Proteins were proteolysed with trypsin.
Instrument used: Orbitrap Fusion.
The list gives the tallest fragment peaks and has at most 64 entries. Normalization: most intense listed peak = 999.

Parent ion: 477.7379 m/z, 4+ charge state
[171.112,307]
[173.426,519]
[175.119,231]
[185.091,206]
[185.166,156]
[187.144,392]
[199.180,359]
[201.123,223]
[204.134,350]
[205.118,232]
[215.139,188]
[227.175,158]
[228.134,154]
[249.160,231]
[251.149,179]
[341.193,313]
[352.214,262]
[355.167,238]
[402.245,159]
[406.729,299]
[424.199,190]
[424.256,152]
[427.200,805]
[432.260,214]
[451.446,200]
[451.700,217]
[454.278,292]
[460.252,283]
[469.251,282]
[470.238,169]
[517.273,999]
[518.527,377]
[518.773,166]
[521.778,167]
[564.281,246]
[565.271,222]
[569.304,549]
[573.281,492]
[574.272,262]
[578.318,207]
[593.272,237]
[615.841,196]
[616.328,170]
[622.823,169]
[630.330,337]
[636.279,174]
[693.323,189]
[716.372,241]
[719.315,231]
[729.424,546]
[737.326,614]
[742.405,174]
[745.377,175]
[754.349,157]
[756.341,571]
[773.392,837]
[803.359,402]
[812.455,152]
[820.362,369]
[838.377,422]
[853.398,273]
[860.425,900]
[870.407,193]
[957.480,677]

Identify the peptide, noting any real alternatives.
ITTAHYYTPSGFDLHGK
Certainty: very high
Other possibilities: none

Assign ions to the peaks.
187.144 a2+ | 204.134 y2+ | 215.139 b2+ | 341.193 y3+ | 454.278 y4+ | 470.238 y9-H2O++ | 565.271 y15+++ | 569.304 y5+ | 716.372 y6+ | 773.392 y7+ | 860.425 y8+ | 957.480 y9+

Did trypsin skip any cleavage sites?
No missed sites.